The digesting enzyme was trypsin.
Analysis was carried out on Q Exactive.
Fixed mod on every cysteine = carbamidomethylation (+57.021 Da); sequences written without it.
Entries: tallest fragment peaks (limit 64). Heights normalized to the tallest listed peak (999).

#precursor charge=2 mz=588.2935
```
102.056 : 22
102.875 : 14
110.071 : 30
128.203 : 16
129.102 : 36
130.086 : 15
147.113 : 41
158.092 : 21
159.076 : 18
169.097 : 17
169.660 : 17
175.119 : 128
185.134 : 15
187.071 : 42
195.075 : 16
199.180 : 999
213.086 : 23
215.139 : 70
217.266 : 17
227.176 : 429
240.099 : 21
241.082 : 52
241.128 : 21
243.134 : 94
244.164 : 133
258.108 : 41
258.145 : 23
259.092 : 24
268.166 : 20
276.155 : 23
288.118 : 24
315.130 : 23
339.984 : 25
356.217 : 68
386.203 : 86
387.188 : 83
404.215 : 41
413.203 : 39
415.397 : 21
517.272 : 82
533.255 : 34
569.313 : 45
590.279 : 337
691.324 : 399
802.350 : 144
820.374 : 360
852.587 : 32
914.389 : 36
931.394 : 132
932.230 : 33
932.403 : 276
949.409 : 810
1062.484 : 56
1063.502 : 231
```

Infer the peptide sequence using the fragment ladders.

Precursor m/z 588.2935, charge 2+, neutral mass 1174.572 Da.

y ladder, starting at 19.018 for water plus a proton, read from the C-terminus:
y1 147.113: +128.095 = K
y2 276.155: +129.042 = E
y3 404.215: +128.060 = Q
y4 533.255: +129.040 = E
y5 590.279: +57.024 = G
y6 691.324: +101.045 = T
y7 820.374: +129.050 = E
y8 949.409: +129.035 = E
y9 1062.484: +113.075 = L/I
Last y ion to whole peptide (MH+): 113.10 = L/I

Reading the b ions from the N-terminus, with a proton (1.007) as the start:
b2 227.176: +226.169 = possibly L/I + L/I
b3 356.217: +129.041 = E

matched_peptide = LLEETGEQEK; calculated_mass = 1174.572 Da. Telling L from I takes more than these masses.

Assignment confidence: very high, 99%
Interpreted peaks: 102.056 [immonium E], 129.102 [y1-H2O], 130.086 [y1-NH3], 147.113 [y1], 159.076 [TG internal], 187.071 [GE internal], 199.180 [a2], 215.139 [LE-CO internal], 227.176 [b2], 240.099 [EQ-H2O internal], 241.082 [EE-H2O internal], 243.134 [LE internal], 258.108 [EQ internal], 258.145 [y2-H2O], 259.092 [EE internal], 276.155 [y2], 288.118 [ETG internal], 315.130 [GEQ internal], 356.217 [b3], 386.203 [y3-H2O], 387.188 [y3-NH3], 404.215 [y3], 533.255 [y4], 590.279 [y5], 691.324 [y6], 802.350 [y7-H2O], 820.374 [y7], 931.394 [y8-H2O], 949.409 [y8], 1062.484 [y9]